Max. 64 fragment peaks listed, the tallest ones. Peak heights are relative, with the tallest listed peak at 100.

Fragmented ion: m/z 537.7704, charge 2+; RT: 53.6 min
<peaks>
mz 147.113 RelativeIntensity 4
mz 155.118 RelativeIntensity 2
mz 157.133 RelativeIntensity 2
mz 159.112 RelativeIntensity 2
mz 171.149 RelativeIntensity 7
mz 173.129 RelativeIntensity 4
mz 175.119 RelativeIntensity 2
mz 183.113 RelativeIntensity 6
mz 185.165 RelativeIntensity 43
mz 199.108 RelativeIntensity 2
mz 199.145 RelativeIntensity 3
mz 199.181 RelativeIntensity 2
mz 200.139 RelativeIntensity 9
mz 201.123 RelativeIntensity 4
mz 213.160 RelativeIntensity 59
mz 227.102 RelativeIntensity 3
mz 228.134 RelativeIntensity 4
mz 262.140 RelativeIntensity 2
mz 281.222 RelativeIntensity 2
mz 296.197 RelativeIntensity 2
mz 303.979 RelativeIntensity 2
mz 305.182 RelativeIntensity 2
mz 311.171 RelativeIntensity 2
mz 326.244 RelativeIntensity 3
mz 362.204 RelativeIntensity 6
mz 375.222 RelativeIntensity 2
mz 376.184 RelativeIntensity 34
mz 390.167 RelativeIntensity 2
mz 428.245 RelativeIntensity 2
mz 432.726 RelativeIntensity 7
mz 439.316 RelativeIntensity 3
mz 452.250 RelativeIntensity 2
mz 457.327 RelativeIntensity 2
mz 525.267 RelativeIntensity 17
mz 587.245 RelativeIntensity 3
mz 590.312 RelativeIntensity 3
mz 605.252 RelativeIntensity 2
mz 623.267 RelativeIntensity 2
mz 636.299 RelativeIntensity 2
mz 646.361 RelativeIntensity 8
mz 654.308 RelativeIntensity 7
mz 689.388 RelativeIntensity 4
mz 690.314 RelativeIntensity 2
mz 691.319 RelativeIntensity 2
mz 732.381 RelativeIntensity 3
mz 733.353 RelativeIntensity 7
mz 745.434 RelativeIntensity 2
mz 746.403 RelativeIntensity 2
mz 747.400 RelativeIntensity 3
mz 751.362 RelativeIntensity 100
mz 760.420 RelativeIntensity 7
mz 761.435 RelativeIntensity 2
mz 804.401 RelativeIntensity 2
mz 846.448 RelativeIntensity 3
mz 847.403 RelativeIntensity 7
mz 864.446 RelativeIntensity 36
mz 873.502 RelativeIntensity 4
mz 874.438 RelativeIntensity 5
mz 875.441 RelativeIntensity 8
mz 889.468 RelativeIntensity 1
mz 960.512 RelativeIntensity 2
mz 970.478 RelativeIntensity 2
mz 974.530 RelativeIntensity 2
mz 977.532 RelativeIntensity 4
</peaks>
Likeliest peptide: NLDDEILDK (prob. 0.90)
Modifications: none; Chemical formula: C45H75N11O19; Calculated monoisotopic mass: 1073.5241 Da; Matched intensity: 7%; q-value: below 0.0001; Protein: Sulfotransferase 1B1 (SULT1B1, Q3T0Y3); Species: Bos taurus; Measured neutral mass: 1073.526 Da; Order not fixed by the main ion series: N1-L2, D4-I6
Fragment matches: y1 (147.113), y2 (262.140), y3 (375.222), y6 (732.381), y7 (847.403), b2 (228.134), a2 (200.139)

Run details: Taxonomy: Bos taurus. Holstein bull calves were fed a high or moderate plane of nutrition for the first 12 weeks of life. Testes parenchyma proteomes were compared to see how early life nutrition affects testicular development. Proteolysis was carried out with trypsin. The peptide ions were fragmented by HCD; the mass spectrometer was Q Exactive.